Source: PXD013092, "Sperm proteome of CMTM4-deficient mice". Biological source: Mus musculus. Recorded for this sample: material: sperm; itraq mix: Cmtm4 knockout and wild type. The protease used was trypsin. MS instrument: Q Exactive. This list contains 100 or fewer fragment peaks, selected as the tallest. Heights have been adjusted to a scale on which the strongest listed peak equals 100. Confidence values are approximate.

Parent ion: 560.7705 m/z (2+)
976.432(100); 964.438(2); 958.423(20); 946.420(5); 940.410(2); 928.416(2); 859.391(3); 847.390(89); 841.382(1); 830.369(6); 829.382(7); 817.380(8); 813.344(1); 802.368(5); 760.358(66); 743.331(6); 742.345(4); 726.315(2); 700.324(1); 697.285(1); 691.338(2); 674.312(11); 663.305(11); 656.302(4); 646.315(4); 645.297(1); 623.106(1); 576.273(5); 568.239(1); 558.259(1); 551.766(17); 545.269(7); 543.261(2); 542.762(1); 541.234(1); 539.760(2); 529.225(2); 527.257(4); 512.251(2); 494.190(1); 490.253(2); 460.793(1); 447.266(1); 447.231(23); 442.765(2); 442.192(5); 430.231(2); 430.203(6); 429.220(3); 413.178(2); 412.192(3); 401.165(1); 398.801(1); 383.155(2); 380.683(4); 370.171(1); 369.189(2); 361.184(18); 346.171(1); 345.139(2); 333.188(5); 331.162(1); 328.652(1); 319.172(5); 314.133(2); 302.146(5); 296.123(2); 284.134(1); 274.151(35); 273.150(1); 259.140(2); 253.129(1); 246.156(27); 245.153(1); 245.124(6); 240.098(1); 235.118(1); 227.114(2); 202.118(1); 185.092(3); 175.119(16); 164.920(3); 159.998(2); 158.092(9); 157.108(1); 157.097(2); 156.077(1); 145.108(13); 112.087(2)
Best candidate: (itraq4)-ESPSEQGSR (confident, 99%)
Molecular formula: C41[13C]3H73N14[15N]O19
Error: -1.2 ppm
Backbone bonds with an ion: 8 of 8
Neutral mass: 1119.526 Da
Assignments: {"112.087": "R-NH3 immonium", "145.108": "whole tag", "157.097": "SP-CO internal", "157.108": "y1-H2O+", "158.092": "y1-NH3+", "175.119": "y1+", "185.092": "SP internal", "245.124": "y2-NH3+", "246.156": "a1+", "274.151": "b1+", "296.123": "PSE-H2O internal", "302.146": "y3-NH3+", "314.133": "PSE internal", "319.172": "y3+", "333.188": "a2+", "345.139": "SEQ internal", "361.184": "b2+", "380.683": "y7++", "401.165": "SPSE internal", "429.220": "y4-H2O+", "430.203": "y4-NH3+", "442.192": "PSEQ internal", "447.231": "y4+", "527.257": "b4-H2O+", "545.269": "b4+", "551.766": "precursor-H2O++", "558.259": "y5-H2O+", "576.273": "y5+", "645.297": "y6-H2O+", "646.315": "a5+", "656.302": "b5-H2O+", "663.305": "y6+", "674.312": "b5+", "742.345": "y7-H2O+", "743.331": "y7-NH3+", "760.358": "y7+", "802.368": "b6+", "829.382": "y8-H2O+", "830.369": "y8-NH3+", "841.382": "b7-H2O+", "847.390": "y8+", "859.391": "b7+", "928.416": "b8-H2O+", "946.420": "b8+"}